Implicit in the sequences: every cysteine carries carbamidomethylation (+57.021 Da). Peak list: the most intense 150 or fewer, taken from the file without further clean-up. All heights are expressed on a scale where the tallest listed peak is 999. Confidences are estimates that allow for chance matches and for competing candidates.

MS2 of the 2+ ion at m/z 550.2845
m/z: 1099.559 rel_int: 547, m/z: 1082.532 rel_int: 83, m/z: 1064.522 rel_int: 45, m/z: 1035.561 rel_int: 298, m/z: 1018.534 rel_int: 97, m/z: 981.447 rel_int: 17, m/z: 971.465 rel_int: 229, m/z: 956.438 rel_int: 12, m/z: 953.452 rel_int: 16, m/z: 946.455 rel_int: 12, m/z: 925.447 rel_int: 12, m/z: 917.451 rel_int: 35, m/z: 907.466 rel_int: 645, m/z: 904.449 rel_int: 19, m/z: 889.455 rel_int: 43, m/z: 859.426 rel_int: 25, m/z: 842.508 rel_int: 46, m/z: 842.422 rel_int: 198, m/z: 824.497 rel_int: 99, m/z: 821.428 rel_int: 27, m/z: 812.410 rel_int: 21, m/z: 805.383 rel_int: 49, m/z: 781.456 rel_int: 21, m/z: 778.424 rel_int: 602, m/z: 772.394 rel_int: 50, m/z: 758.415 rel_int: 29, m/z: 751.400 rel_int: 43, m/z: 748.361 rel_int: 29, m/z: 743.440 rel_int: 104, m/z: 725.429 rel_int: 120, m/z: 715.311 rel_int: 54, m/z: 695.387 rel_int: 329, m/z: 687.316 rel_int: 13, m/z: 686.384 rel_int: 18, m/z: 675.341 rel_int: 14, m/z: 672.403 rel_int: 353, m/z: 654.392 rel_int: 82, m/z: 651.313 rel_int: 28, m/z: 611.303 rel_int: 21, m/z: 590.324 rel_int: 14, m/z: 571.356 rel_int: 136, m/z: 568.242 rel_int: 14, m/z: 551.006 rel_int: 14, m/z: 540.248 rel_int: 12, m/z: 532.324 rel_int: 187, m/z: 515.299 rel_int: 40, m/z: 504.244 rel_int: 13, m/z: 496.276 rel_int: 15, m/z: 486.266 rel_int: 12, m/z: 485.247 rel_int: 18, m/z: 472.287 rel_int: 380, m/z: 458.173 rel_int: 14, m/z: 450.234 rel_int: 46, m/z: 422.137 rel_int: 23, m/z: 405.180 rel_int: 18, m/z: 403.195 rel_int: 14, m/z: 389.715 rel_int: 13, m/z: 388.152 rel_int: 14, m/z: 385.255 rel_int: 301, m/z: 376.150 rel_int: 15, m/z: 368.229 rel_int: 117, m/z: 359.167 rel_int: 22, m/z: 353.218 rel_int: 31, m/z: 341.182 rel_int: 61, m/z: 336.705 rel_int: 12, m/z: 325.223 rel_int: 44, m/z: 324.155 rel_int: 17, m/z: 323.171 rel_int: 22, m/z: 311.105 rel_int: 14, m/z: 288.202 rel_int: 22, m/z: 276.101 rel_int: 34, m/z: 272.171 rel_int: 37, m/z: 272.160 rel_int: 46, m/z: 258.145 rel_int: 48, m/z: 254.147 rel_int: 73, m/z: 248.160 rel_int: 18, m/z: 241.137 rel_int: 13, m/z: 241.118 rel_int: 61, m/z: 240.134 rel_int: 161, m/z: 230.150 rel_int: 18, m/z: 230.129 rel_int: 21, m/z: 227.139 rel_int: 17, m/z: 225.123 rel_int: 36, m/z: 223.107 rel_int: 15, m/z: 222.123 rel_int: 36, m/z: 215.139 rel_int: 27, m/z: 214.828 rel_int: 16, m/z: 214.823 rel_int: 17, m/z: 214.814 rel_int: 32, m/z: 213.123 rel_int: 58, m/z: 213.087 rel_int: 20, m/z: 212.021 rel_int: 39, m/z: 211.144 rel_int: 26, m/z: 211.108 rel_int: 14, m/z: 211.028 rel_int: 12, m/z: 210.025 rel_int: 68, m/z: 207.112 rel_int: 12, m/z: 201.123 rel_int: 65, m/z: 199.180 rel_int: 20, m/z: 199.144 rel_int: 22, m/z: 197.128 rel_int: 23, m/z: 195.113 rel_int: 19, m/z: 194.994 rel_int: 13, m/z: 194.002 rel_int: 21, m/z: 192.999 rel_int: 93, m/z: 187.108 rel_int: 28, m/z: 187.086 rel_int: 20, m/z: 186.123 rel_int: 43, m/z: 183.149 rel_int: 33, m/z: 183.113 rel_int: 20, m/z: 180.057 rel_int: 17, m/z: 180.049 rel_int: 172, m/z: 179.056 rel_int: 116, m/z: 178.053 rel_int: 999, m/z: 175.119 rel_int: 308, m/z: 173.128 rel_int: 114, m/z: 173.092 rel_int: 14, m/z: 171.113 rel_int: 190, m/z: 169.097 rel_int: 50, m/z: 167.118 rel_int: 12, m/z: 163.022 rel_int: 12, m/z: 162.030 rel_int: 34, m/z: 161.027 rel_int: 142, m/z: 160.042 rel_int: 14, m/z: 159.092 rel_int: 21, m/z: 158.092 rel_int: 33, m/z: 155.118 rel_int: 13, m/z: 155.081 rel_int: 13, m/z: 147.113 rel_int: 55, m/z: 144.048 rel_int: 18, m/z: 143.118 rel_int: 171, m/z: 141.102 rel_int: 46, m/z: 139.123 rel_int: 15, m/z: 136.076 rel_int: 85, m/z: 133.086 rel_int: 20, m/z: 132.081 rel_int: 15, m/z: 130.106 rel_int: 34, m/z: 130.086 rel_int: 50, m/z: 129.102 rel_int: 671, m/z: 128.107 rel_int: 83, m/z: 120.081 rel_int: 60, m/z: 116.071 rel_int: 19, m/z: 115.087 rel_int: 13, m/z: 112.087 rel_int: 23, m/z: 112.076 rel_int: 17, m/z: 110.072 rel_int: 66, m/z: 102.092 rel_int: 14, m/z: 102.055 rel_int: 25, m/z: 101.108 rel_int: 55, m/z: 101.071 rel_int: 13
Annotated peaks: 175.12: y1 | 288.20: y2 | 385.26: y3 | 532.32: y4 | 695.39: y5 | 842.42: y6 | 971.47: y7 | 258.15: b2 | 405.18: b3 | 568.24: b4 | 715.31: b5 | 925.45: b7 | 158.09: y1-17 | 368.23: y3-17 | 515.30: y4-17 | 778.42: y6-64 | 907.47: y7-64 | 953.45: y7-18 | 240.13: b2-18 | 241.12: b2-17 | 341.18: b3-64 | 388.15: b3-17 | 504.24: b4-64 | 651.31: b5-64 | 748.36: b6-64 | 101.11: a1 | 230.15: a2 | 540.25: a4 | 687.32: a5 | 1099.56: parent | 458.17: int(M(+15.99)YF) | 102.06: immonium E | 112.09: immonium R-17 | 120.08: immonium F | 136.08: immonium Y | 241.14: b2-18 M+1
Interpretation: KEM(+15.99)YFPIR [weak]; else KEM(+15.99)YFPLR [weak]
The I/L forms fit the peaks equally well.
Precursor neutral mass: 1098.554 Da

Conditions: The sample was prepared from Nicotiana benthamiana. Experimental condition: material: leaf; extract: streptavidin-enriched biotinylated proteins; treatment: biotin labelling; method: Q Exactive HF, top7; pooled peak list. The protease here was trypsin. Processing: isotope clusters collapsed and converted to charge 1; other peaks left as measured.